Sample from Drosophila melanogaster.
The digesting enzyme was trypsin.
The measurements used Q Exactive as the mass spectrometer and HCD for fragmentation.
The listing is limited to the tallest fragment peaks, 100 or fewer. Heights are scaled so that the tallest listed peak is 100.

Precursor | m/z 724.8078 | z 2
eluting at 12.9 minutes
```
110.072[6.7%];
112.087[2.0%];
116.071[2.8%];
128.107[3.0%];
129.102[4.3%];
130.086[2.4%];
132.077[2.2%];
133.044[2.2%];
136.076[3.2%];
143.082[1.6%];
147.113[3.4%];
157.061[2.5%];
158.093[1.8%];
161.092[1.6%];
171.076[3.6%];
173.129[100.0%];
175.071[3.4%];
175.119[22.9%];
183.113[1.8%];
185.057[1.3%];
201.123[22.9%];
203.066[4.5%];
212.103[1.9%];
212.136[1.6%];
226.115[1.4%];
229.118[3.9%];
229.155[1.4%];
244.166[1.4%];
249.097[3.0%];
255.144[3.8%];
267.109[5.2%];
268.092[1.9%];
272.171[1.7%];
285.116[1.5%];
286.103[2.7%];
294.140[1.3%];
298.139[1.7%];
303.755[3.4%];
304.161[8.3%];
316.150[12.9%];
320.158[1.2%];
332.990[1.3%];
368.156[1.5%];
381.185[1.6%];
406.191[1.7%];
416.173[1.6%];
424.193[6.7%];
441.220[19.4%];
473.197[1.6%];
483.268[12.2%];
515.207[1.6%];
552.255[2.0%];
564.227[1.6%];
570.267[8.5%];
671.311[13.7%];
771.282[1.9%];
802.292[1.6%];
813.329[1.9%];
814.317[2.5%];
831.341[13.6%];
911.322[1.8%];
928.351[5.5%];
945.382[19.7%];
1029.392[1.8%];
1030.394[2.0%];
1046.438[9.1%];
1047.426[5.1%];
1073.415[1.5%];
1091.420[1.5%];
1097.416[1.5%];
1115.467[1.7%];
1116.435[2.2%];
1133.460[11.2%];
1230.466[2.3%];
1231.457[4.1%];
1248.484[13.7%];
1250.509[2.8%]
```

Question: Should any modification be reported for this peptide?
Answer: Yes, it is modified: carbamidomethylation on C7.

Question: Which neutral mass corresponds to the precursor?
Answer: 1447.601 Da, where the mass equals 2 times (m/z − 1.00728).

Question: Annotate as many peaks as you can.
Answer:
y1+ +R 175.119
y2+ +E 304.161
y3+ +H 441.220
y4+ +E 570.267
y5+ +T 671.311
y6+ +C(cam) 831.341
y6++ 416.173
y7+ +N 945.382
y7++ 473.197
y8+ +T 1046.438
y9+ +S 1133.460
y10+ +D 1248.484
b2+ +SL 201.123
b3+ +D 316.150
y1-NH3+ 158.093
y3-NH3+ 424.193
y4-H2O+ 552.255
y6-H2O+ 813.329
y6-NH3+ 814.317
y7-NH3+ 928.351
y8-NH3+ 1029.392
y8-NH3++ 515.207
y9-NH3+ 1116.435
y10-H2O+ 1230.466
y10-NH3+ 1231.457
b2-H2O+ 183.113
b3-H2O+ 298.139
b10-H2O++ 564.227
a2+ 173.129
int DS-CO 175.071
int DS-H2O 185.057
int DS 203.066
int LD 229.118
int EH-H2O 249.097
int EH 267.109
int TEH 368.156
imm. H 110.072
imm. R-NH3 112.087
imm. C(cam) 133.044
y8-NH3+ isotope 1030.394

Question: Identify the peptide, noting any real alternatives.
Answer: SLDSTNC(cam)TEHER
Chance of being right: 99%

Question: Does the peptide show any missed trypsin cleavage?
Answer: The peptide contains none.

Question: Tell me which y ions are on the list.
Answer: y1, y2, y3, y4, y5, y6, y7, y8, y9 and y10.